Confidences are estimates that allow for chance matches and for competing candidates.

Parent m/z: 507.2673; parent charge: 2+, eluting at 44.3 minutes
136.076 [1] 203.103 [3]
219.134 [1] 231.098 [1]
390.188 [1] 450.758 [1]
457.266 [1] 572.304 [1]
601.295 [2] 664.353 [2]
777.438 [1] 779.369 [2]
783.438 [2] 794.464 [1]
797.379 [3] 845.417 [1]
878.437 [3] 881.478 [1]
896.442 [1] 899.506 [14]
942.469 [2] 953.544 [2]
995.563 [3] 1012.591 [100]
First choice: TETQHLSVV
Assignment confidence: 90%
Next best: none
Mods: none
Calculated mass: 1012.5189 Da
Precursor error: +1.1 ppm
Matched intensity: 11%
Bond coverage: 3 of 8
Species: Homo sapiens
What each peak is:
203.103 → a2
231.098 → b2
390.188 → b7-H2O++
779.369 → b7-H2O
783.438 → y7
797.379 → b7
878.437 → b8-H2O
896.442 → b8

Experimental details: Sample source (organism): Homo sapiens. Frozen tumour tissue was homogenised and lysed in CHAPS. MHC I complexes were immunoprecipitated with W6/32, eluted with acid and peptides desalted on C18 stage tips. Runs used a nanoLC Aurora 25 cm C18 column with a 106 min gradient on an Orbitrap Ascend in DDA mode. The peptides were analyzed without enzymatic digestion. The spectra were recorded on Orbitrap Ascend.